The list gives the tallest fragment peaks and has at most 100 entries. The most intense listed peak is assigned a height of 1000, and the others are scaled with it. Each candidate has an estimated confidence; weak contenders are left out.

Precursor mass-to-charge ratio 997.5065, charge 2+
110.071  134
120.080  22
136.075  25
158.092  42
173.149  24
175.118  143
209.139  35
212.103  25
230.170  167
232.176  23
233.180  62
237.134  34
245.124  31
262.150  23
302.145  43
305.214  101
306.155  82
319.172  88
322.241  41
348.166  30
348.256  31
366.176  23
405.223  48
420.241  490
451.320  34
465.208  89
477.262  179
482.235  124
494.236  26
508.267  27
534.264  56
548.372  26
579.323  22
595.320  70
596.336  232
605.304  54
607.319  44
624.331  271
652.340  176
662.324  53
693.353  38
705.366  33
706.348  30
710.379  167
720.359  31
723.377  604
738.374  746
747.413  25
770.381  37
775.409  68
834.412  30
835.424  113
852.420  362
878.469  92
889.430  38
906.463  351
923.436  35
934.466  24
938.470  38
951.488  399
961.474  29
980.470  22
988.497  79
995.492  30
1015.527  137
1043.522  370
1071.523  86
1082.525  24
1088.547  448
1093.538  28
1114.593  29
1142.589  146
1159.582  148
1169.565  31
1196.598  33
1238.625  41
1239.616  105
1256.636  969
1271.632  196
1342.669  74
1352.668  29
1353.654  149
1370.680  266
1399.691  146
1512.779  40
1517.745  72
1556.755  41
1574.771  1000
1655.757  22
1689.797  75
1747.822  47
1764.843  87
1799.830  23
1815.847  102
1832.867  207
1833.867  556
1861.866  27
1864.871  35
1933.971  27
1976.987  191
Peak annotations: 175.118 is y1 | 262.150 is y2 | 319.172 is y3 | 482.235 is y4 | 595.320 is y5 | 652.340 is y6 | 723.377 is y7 | 852.420 is y8 | 951.488 is y9 | 1088.547 is y10 | 1159.582 is y11 | 1256.636 is y12 | 1370.680 is y13 | 1517.745 is y14 | 1574.771 is y15 | 420.241 is b1 | 477.262 is b2 | 624.331 is b3 | 738.374 is b4 | 835.424 is b5 | 906.463 is b6 | 1043.522 is b7 | 1142.589 is b8 | 1271.632 is b9 | 1342.669 is b10 | 1399.691 is b11 | 1512.779 is b12 | 158.092 is y1-NH3 | 245.124 is y2-NH3 | 302.145 is y3-NH3 | 465.208 is y4-NH3 | 705.366 is y7-H2O | 706.348 is y7-NH3 | 834.412 is y8-H2O | 934.466 is y9-NH3 | 1071.523 is y10-NH3 | 1238.625 is y12-H2O | 1239.616 is y12-NH3 | 1352.668 is y13-H2O | 1353.654 is y13-NH3 | 1556.755 is y15-H2O | 720.359 is b4-H2O | 889.430 is b6-NH3 | 596.336 is a3 | 710.379 is a4 | 878.469 is a6 | 1015.527 is a7 | 1114.593 is a8 | 988.497 is precursor-H2O++ | 209.139 is internal HV-CO | 212.103 is internal NP | 237.134 is internal HV | 306.155 is internal PAH | 348.166 is internal HVE-H2O | 366.176 is internal HVE | 405.223 is internal PAHV | 534.264 is internal PAHVE | 605.304 is internal PAHVEA | 110.071 is immonium H | 120.080 is immonium F | 136.075 is immonium Y | 305.214 is cleaved tag
Suggested sequence: (tmtpro)-DGFNPAHVEAGLYGSR, secure, 99%
Mods: a TMTpro tag on the N-terminus; Elemental formula: C82[13C]7H133N23[15N]2O27; Calculated monoisotopic mass: 1992.9978 Da; Precursor error: +0.3 ppm; Share of listed intensity explained: 81%; Backbone bonds with an ion: 15 of 15; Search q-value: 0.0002; Observed mass: 1992.998 Da; Residues whose order the peaks leave open: none

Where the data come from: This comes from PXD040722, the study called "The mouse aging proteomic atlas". organism=Mus musculus. Conditions of this sample: strain: C57BL/6J; genotype: wild type; mixed in run: ages 6, 15, 24 and 30 months. The proteins underwent trypsin digestion. The measurements were made on Orbitrap Fusion Lumos.